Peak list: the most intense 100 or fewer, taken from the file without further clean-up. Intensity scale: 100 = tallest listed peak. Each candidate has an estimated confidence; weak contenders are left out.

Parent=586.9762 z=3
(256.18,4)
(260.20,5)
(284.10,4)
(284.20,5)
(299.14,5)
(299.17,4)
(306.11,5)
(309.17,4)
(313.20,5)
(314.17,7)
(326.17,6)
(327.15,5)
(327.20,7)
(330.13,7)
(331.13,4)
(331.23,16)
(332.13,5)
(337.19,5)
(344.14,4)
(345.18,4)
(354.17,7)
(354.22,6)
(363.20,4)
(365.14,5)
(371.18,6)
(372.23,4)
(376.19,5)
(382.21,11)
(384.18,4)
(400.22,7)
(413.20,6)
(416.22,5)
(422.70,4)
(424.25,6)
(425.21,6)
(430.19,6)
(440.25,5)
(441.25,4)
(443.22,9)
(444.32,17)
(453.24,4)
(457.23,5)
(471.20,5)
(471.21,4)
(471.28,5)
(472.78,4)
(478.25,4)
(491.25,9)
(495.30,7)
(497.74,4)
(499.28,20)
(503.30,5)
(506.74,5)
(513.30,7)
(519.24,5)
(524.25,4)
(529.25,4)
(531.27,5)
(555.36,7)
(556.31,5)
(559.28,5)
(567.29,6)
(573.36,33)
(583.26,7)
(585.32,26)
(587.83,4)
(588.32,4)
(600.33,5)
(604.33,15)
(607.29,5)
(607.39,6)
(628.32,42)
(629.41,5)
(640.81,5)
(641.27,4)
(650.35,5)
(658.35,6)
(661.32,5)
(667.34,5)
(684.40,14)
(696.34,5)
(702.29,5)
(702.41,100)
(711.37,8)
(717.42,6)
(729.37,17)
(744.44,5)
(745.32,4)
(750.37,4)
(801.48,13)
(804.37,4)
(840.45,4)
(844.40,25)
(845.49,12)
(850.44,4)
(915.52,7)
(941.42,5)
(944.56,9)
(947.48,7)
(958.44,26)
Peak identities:
b(2): 256.18
y(2): 260.20
b(3): 313.20
internal EIA: 314.17
internal TDN: 331.13
y(3): 331.23
b(7)²⁺: 422.70
internal EEIA: 443.22
y(4): 444.32
b(8)-NH3²⁺: 471.21
a(4): 471.28
b(4): 499.28
y(5)-H2O: 555.36
y(5): 573.36
a(5): 600.33
b(5): 628.32
y(6)-H2O: 684.40
y(6): 702.41
b(6)-H2O: 711.37
b(6): 729.37
b(13)²⁺: 750.37
y(7): 801.48
b(7): 844.40
y(8): 915.52
b(8)-NH3: 941.42
b(8): 958.44
Peptide call: VRGWETDNVEEIALK - firm
Explained intensity: 49%; Cleavages seen: 12 of 14; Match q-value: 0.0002; Protein match: Adenosine kinase (LOC123406230, A0A8I6Y2R6); Protein positions: 232-246; Observed mass: 1757.907 Da

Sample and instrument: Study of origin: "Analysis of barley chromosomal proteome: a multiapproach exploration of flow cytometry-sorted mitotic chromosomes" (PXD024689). Taxonomy: Hordeum vulgare. The study characterises the proteome of barley mitotic metaphase chromosomes purified by flow cytometric sorting, testing several nuclease-assisted protein extraction and peptide fractionation protocols. Enrichment of chromosomal proteins was assessed against the original root-tip homogenate and the chromosome-depleted fraction. Sample conditions: strain: Morex. The proteins had been digested by trypsin. The peptides were measured on maXis.